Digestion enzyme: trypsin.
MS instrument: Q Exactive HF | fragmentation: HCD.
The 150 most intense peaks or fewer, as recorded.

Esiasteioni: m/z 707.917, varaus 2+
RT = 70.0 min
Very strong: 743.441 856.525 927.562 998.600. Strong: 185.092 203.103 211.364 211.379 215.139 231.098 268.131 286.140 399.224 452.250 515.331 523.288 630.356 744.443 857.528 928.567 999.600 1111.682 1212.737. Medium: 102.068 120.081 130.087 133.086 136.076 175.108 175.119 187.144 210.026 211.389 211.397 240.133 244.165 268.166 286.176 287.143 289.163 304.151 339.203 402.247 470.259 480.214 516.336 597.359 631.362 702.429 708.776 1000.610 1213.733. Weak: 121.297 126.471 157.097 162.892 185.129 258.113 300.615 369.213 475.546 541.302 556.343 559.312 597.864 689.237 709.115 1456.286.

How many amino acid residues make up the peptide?
Number of residues: 13.

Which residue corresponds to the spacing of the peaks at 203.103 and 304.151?
Gap: 101.048 | Match: threonine (T) | Residue mass: 101.048

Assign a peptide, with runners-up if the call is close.
TTTLAAILDLINR
P(correct): 99%

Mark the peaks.
175.108 a2, 175.119 y1, 185.092 b2-18, 185.129 int. LA, 187.144 int. TL-28, 203.103 b2, 215.139 int. TL, 268.166 int. TLA-18, 286.140 b3-18, 286.176 int. TLA, 287.143 b3-18 isotope, 289.163 y2, 304.151 b3, 399.224 b4-18, 402.247 y3, 470.259 b5-18, 515.331 y4, 516.336 y4 isotope, 541.302 b6-18, 556.343 y10^2+, 559.312 b6, 630.356 y5, 631.362 y5 isotope, 743.441 y6, 744.443 y6 isotope, 856.525 y7, 857.528 y7 isotope, 927.562 y8, 928.567 y8 isotope, 998.600 y9, 999.600 y9 isotope, 1000.610 y9 2nd isotope, 1111.682 y10, 1212.737 y11, 1213.733 y11 isotope